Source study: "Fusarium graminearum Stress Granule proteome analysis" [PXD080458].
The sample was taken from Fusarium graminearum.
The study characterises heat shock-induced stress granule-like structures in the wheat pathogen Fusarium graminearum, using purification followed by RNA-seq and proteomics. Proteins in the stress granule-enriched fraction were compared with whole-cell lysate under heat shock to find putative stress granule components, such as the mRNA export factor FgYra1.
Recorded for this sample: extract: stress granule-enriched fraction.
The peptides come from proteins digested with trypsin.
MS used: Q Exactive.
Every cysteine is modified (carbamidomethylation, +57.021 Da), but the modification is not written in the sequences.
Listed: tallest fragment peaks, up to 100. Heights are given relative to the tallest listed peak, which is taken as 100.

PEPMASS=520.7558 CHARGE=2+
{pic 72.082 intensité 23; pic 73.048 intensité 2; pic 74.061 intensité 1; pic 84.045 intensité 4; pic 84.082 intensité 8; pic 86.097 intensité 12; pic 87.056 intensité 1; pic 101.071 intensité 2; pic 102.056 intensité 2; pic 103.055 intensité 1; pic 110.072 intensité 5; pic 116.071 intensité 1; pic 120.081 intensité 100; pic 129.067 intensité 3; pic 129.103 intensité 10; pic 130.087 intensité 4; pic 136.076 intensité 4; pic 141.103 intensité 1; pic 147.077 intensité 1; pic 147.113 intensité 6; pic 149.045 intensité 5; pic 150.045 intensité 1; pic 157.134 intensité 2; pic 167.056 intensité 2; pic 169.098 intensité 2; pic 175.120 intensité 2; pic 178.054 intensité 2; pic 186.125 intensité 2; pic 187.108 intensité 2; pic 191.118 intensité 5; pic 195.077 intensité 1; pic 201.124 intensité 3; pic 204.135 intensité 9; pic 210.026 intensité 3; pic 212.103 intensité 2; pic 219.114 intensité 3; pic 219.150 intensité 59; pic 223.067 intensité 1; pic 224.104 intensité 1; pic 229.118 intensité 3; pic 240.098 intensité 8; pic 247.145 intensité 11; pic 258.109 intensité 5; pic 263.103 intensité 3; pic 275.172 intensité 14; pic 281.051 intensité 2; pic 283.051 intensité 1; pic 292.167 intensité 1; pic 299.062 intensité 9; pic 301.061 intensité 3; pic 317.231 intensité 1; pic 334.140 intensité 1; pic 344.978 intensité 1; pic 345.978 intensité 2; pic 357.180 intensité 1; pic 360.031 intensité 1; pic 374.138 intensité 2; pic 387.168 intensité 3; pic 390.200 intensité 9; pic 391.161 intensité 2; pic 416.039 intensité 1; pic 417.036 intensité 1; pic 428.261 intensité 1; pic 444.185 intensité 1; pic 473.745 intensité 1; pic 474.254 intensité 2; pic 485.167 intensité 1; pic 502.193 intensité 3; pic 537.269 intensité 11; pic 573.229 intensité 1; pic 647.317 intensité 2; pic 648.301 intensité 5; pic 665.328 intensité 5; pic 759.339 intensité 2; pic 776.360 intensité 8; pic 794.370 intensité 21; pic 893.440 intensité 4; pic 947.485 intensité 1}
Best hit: FVEQFDAGK (very strong, 99%)
Modified residues: none
Formula: C48H69N11O15
Calculated mass: 1039.4975 Da
Precursor error: -0.4 ppm
Explained intensity: 77%
Bonds covered: 8 of 8
Observed mass: 1039.497 Da
Fragment ions: 72.082 [imm(V)], 84.045 [imm(E-H2O)], 84.082 [imm(K-NH3)], 101.071 [imm(Q)], 102.056 [imm(E)], 120.081 [imm(F)], 129.067 [int. AG], 129.103 [y1-H2O+], 130.087 [y1-NH3+], 147.113 [y1+], 186.125 [y2-H2O+], 187.108 [y2-NH3+], 201.124 [int. VE-CO], 204.135 [y2+], 219.150 [a2+], 229.118 [int. VE], 240.098 [int. EQ-H2O], 247.145 [b2+], 258.109 [int. EQ], 263.103 [int. FD], 275.172 [y3+], 334.140 [int. FDA], 357.180 [int. VEQ], 390.200 [y4+], 391.161 [int. QFD], 537.269 [y5+], 647.317 [y6-H2O+], 648.301 [y6-NH3+], 665.328 [y6+], 776.360 [y7-H2O+], 794.370 [y7+], 893.440 [y8+]